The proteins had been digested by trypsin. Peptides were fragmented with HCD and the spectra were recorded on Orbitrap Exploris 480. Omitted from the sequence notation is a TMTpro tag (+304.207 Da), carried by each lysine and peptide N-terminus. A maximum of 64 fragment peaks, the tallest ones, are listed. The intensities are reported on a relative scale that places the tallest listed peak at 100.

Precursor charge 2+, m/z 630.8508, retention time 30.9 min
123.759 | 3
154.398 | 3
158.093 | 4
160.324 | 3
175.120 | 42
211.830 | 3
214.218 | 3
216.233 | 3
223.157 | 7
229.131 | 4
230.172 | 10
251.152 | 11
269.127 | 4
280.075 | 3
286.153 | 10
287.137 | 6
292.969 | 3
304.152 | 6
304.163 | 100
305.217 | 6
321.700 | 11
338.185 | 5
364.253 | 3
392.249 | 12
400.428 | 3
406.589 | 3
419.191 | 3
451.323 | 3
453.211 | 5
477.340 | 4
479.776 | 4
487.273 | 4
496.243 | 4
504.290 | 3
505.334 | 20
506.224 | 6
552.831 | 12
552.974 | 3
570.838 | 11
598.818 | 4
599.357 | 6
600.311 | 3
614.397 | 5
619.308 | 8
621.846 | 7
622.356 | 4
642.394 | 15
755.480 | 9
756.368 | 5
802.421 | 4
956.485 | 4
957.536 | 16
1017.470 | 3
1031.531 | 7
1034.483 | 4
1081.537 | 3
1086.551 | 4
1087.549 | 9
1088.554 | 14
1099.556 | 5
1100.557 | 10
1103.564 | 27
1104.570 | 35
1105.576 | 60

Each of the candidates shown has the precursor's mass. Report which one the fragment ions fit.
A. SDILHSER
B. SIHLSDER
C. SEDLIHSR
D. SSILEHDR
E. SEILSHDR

Answer: B
b and y ions matched to peaks: 4 for A, 11 for B, 2 for C, 2 for D and 2 for E.

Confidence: near certain
Identified fragments:
158.093 → y1-NH3
175.120 → y1
223.157 → IH-CO internal
251.152 → IH internal
286.153 → y2-H2O
287.137 → y2-NH3
304.163 → y2
305.217 → cleaved tag
338.185 → HLS internal
364.253 → a1
392.249 → b1
419.191 → y3
453.211 → HLSD internal
477.340 → a2
505.334 → b2
506.224 → y4
614.397 → a3
619.308 → y5
621.846 → parent-H2O^2
642.394 → b3
755.480 → b4
756.368 → y6
957.536 → b6